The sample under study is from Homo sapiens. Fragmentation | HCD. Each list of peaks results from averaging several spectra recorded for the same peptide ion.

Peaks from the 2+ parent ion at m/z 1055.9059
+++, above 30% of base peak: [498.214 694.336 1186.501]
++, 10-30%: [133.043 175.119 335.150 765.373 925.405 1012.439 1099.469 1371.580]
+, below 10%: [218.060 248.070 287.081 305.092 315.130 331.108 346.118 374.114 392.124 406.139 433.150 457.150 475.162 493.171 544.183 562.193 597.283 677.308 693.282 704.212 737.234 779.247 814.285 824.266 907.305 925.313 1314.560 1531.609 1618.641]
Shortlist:
#1 TSC[Carbamidomethyl]GSSC[Carbamidomethyl]GQSSSC[Carbamidomethyl]APVYC[Carbamidomethyl]R - 0.99
Formula: C79H127N27O33S4
Calculated mass: 2109.7972 Da
Explained intensity: 92%
Peak labels: 175.119 y1 | 335.150 y2 | 498.214 y3 | 597.283 y4 | 694.336 y5 | 765.373 y6 | 925.405 y7 | 1012.439 y8 | 1099.469 y9 | 1186.501 y10 | 1314.560 y11 | 1371.580 y12 | 1531.609 y13 | 1618.641 y14 | 406.139 b4 | 493.171 b5 | 925.313 b9 | 677.308 y5-17 | 331.108 b3-18 | 475.162 b5-18 | 562.193 b6-18 | 779.247 b8-18 | 907.305 b9-18 | 218.060 C[Carbamidomethyl]G internal | 248.070 SC[Carbamidomethyl] internal | 287.081 SC[Carbamidomethyl]G-18 internal | 305.092 SC[Carbamidomethyl]G internal | 346.118 C[Carbamidomethyl]GQ internal | 392.124 SC[Carbamidomethyl]GS internal | 433.150 SC[Carbamidomethyl]GQ internal | 133.043 imm. C(cam)